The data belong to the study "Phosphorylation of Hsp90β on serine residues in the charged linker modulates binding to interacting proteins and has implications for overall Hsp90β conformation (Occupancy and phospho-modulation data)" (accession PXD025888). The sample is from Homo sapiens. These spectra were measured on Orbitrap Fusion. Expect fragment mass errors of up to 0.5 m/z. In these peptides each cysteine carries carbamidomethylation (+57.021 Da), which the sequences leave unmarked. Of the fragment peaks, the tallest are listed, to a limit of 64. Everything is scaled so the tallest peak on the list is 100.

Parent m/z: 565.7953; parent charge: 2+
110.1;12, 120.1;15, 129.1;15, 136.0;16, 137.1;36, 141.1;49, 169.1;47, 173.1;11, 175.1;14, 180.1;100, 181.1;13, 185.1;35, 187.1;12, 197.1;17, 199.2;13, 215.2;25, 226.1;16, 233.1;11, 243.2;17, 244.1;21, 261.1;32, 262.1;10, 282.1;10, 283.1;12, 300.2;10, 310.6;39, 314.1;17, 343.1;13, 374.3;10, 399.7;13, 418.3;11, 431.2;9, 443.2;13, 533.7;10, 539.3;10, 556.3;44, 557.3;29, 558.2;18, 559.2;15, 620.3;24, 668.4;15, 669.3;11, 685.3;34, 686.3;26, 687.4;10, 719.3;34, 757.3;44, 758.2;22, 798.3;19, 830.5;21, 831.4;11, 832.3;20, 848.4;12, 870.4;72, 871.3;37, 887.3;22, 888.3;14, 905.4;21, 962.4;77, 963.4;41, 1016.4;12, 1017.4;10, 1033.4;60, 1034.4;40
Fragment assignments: 136.0 is Y immonium, 141.1 is a2, 169.1 is b2, 185.1 is y1, 226.1 is b3, 283.1 is b4, 343.1 is y3, 539.3 is y5-H2O, 685.3 is y6, 848.4 is y7, 905.4 is y8, 962.4 is y9, 963.4 is y9 iso1, 1033.4 is y10, 1034.4 is y10 iso1
Suggested sequence: PAGGYQTITGR(+10.01)
Assignment confidence: 99%
Modified residues: a heavy SILAC label on R11 | Formula: C42[13C]6H77N11[15N]4O16 | Calculated monoisotopic mass: 1129.5755 Da | Precursor mass error: +0.4 ppm | Explained intensity: 32% | Bond coverage: 7 of 10 | From protein: E3 ubiquitin-protein ligase Praja-2 (PJA2, O43164) | Position in protein: 24-34 | Organism: Homo sapiens | Neutral mass: 1129.576 Da